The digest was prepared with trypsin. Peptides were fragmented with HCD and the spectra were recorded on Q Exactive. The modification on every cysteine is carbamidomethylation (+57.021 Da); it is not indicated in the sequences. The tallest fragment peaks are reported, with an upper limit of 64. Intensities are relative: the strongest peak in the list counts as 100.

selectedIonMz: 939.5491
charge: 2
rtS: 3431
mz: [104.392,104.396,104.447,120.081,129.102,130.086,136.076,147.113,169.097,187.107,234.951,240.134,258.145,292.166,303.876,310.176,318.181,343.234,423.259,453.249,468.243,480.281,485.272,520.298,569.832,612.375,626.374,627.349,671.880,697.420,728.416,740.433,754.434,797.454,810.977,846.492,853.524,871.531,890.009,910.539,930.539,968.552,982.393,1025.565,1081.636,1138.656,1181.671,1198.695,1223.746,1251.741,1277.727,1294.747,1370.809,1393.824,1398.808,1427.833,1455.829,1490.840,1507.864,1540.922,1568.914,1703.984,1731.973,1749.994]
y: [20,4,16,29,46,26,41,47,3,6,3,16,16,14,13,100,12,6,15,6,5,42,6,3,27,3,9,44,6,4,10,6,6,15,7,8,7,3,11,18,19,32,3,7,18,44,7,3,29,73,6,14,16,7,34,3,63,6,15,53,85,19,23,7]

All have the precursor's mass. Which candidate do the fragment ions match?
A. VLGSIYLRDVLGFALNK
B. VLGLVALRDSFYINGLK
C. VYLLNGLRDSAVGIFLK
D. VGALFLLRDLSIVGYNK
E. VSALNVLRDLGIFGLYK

(E)
In terms of matched b and y ions, the counts are 3 for A, 3 for B, 3 for C, 4 for D and 33 for E.

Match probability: 99%
Peak labels: 120.081: imm. F | 129.102: y_1-H2O | 130.086: y_1-NH3 | 136.076: imm. Y | 147.113: y_1 | 169.097: b_2-H2O | 187.107: b_2 | 240.134: b_3-H2O | 258.145: b_3 | 292.166: y_2-H2O | 310.176: y_2 | 318.181: int GIF | 423.259: y_3 | 468.243: b_5-NH3 | 480.281: y_4 | 485.272: b_5 | 569.832: b_11 2+ | 626.374: b_12 2+ | 627.349: y_5 | 697.420: b_7 | 728.416: b_14 2+ | 740.433: y_6 | 754.434: y_13 2+ | 797.454: y_7 | 810.977: y_14 2+ | 846.492: y_15 2+ | 853.524: b_8 | 890.009: y_16 2+ | 910.539: y_8 | 930.539: precursor-H2O 2+ | 968.552: b_9 | 1025.565: y_9 | 1081.636: b_10 | 1138.656: b_11 | 1181.671: y_10 | 1223.746: a_12 | 1251.741: b_12 | 1277.727: y_11-NH3 | 1294.747: y_11 | 1370.809: a_13 | 1393.824: y_12 | 1398.808: b_13 | 1427.833: a_14 | 1455.829: b_14 | 1490.840: y_13-NH3 | 1507.864: y_13 | 1540.922: a_15 | 1568.914: b_15 | 1703.984: a_16 | 1731.973: b_16